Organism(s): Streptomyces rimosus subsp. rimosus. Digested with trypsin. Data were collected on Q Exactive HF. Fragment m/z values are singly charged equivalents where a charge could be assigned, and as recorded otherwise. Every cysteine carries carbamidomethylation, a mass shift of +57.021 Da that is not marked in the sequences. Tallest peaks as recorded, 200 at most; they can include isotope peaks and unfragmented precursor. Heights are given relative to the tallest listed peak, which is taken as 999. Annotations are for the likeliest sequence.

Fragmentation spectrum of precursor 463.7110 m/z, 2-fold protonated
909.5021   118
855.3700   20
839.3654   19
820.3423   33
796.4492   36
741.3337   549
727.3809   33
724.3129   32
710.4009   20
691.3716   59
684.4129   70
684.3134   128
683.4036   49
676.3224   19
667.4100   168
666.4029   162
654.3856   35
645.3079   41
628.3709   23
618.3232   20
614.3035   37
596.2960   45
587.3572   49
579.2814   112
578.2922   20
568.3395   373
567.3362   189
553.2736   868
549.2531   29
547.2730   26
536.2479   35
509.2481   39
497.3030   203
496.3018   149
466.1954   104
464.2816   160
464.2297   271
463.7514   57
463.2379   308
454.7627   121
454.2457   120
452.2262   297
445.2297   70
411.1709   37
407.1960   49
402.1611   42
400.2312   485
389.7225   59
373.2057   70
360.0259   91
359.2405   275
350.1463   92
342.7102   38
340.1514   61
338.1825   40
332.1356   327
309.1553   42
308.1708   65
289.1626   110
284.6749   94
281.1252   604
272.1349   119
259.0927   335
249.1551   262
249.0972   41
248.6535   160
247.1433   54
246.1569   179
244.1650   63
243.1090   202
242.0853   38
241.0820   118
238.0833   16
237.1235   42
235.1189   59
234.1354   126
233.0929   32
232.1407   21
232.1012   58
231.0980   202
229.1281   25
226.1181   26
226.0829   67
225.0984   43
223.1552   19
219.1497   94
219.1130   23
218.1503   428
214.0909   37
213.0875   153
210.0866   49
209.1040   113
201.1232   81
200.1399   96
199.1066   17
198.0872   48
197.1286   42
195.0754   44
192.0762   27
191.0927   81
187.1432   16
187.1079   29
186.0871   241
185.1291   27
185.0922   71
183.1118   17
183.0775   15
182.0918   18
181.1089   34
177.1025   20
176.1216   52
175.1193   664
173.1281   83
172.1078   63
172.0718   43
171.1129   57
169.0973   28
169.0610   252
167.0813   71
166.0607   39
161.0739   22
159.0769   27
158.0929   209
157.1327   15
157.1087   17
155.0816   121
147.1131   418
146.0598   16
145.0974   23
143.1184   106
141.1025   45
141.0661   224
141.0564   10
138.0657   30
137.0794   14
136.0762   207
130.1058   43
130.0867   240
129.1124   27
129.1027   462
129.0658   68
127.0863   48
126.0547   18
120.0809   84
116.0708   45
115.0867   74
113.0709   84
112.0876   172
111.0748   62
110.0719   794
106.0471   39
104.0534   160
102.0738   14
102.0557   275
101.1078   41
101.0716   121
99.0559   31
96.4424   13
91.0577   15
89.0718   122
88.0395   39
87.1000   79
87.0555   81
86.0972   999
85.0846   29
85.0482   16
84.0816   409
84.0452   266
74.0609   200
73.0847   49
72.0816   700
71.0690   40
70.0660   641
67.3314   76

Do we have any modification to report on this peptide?
No modifications to list.

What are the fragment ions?
74.06 = immonium T | 87.06 = immonium N | 104.05 = immonium M | 112.09 = immonium R-NH3 | 129.11 = immonium R | 136.08 = immonium Y | 137.08 = immonium Y 13C | 157.11 = y1-H2O | 158.09 = a2 | 169.06 = b2-NH3 | 175.12 = y1 | 176.12 = y1 13C | 186.09 = b2 | 225.10 = b3-H2O | 226.08 = b3-NH3 | 243.11 = b3 | 272.13 = y2-NH3 | 289.16 = y2 | 452.23 = y3 | 536.25 = y4-NH3 | 553.27 = y4 | 684.31 = y5 | 724.31 = y6-NH3 | 741.33 = y6

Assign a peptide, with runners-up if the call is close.
1. ANGMTYNR: confident, 99%

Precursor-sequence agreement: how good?
The m/z calculates to 463.7111, so the error is -0.2 ppm.

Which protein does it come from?
Large ribosomal subunit protein bL20 (rplT, A0ABY3ZB55), residues 71 to 78.

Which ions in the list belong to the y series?
y1, y2, y3, y4, y5 and y6.

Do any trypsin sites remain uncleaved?
The peptide contains none.